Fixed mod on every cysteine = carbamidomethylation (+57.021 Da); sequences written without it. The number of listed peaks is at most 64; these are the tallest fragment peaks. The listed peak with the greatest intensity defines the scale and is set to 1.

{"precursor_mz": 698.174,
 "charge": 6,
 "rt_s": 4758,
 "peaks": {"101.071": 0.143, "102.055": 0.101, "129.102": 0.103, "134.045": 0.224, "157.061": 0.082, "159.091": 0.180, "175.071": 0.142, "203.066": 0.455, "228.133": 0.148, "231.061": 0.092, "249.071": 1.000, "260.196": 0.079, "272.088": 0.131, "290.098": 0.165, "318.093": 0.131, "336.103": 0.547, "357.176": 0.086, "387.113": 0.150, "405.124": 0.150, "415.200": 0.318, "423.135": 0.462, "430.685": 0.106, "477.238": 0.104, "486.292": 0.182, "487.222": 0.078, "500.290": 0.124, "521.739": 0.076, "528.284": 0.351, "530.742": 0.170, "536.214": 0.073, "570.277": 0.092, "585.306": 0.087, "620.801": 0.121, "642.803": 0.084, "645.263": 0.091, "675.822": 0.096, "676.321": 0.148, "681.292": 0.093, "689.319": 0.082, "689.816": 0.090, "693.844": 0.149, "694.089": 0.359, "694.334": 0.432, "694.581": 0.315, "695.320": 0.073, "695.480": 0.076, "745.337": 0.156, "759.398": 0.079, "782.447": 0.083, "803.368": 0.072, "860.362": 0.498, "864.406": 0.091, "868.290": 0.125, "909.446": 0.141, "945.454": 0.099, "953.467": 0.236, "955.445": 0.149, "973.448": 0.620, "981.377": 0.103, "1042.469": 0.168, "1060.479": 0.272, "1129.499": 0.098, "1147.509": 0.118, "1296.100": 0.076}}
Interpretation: LNECQLNNLNALEPDHRVESEGGLIQTWN[+0.9840]SQHPELK - 35%; LNECQLNNLNALEPDHRVESEGGLIQTWNSQ[+0.9840]HPELK - 20%
Same sequence; the site is what is uncertain.
Measured neutral mass: 4183.000 Da
Peak assignments under the best match: 101.07 = Imm-Q, 102.06 = Imm-E, 129.10 = y1-H2O, 159.09 = Imm-W, 228.13 = b2, 260.20 = y2, 357.18 = b3, 477.24 = y8++, 486.29 = y4, 570.28 = y9++, 620.80 = y10++, 645.26 = b5, 675.82 = y11-H2O++, 676.32 = y11-NH3++, 953.47 = y8

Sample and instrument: Recorded for this sample: material: tempeh; extract: SDS lysate, S-Trap tryptic peptides. The enzyme used for digestion was trypsin. Acquisition: HCD on Orbitrap Exploris 480.